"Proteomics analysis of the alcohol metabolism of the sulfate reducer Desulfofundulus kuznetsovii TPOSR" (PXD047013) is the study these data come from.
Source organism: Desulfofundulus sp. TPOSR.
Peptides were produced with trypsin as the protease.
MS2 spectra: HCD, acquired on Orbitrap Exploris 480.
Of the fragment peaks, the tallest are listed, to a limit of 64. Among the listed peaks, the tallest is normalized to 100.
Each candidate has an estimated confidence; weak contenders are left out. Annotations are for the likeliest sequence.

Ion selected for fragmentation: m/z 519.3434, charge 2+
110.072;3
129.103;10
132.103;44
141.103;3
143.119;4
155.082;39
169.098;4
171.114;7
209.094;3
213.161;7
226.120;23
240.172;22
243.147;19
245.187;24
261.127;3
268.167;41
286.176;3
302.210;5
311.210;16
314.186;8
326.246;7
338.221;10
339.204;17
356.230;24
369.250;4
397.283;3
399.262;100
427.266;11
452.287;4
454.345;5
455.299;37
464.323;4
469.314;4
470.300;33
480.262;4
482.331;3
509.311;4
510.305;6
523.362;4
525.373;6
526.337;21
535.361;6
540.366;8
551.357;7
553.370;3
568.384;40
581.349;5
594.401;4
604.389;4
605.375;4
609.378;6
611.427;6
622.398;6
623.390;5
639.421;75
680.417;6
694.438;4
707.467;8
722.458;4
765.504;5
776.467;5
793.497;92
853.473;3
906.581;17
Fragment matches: 132.103 -> y1 +L; 302.210 -> y3 +VA; 399.262 -> y4 +P; 314.186 -> b3 +KGQ; 427.266 -> b4 +I; 526.337 -> b5 +V; 639.421 -> b6 +L; 906.581 -> b9 +PVA; 169.098 -> b2-NH3; 509.311 -> b5-NH3; 622.398 -> b6-NH3; 311.210 -> b6-H2O++; 611.427 -> a6; 268.167 -> internal PVA; 326.246 -> internal IVL
Possible peptides:
#1 KGQIVLPVAL, 0.99
Mods: none; Elemental formula: C49H88N12O12; Matched intensity: 40%; Bond coverage: 6 of 9; Peptide ends: one end was not made by the enzyme; Order not shown by the fragments: K1-Q3, V8-A9